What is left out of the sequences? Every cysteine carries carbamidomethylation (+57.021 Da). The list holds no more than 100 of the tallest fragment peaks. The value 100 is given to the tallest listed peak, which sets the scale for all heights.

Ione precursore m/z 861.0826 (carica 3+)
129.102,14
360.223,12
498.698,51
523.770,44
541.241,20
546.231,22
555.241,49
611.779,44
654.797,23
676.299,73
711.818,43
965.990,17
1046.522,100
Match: no peptide assigned
Observed mass: 2580.226 Da

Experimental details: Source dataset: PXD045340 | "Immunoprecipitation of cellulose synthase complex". The sample comes from Arabidopsis thaliana. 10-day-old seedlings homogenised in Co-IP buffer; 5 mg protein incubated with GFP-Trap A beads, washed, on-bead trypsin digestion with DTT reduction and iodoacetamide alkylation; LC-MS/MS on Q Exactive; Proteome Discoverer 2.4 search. Recorded for this sample: material: seedlings; genotype: expressing LTi6b-GFP; treatment: control bait LTi6b-GFP; time: 10 days old; extract: GFP-Trap immunoprecipitation, on-bead trypsin digest. Peptides were produced with trypsin as the protease. Fragmentation: HCD; instrument: Q Exactive.